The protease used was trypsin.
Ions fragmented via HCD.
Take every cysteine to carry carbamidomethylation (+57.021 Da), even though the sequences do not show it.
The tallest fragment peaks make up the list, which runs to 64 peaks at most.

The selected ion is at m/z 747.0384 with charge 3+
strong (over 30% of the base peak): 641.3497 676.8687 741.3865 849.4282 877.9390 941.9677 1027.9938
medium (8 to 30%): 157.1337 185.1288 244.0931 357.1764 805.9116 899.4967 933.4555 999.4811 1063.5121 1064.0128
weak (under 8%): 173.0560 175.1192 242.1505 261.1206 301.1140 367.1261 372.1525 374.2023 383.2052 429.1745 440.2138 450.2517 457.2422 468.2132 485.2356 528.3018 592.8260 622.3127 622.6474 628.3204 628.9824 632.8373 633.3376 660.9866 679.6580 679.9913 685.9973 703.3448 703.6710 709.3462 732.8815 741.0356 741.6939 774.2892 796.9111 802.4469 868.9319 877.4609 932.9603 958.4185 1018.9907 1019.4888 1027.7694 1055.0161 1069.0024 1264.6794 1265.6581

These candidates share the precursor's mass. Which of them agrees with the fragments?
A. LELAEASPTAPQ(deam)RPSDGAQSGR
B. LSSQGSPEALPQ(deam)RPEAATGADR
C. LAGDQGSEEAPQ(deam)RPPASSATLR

C, peptide LAGDQGSEEAPQ(deam)RPPASSATLR. b and y ions with a match: 2 for A, 2 for B and 21 for C.

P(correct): 99%
Peak annotations: [(157.1337, "a2"), (173.0560, "internal GD"), (175.1192, "y1"), (185.1288, "b2"), (242.1505, "b3"), (244.0931, "internal DQ"), (301.1140, "internal GDQ"), (357.1764, "b4"), (372.1525, "internal AGDQ"), (383.2052, "internal PQ(deam)R"), (440.2138, "internal PPASS"), (450.2517, "y9(2+)"), (457.2422, "a5"), (468.2132, "b5-NH3"), (485.2356, "b5"), (528.3018, "y10(2+)"), (592.8260, "y11(2+)"), (632.8373, "y12-NH3(2+)"), (641.3497, "y12(2+)"), (676.8687, "y13(2+)"), (709.3462, "y21(3+)"), (732.8815, "y14-NH3(2+)"), (741.0356, "p-H2O(3+)"), (741.3865, "y14(2+)"), (796.9111, "y15-H2O(2+)"), (802.4469, "y8"), (805.9116, "y15(2+)"), (849.4282, "y16(2+)"), (868.9319, "y17-H2O(2+)"), (877.9390, "y17(2+)"), (899.4967, "y9"), (932.9603, "y18-H2O(2+)"), (933.4555, "y18-NH3(2+)"), (941.9677, "y18(2+)"), (958.4185, "b10"), (999.4811, "y19(2+)"), (1018.9907, "y20-H2O(2+)"), (1019.4888, "y20-H2O(2+) 13C"), (1027.9938, "y20(2+)"), (1063.5121, "y21(2+)"), (1064.0128, "y21(2+) 13C")]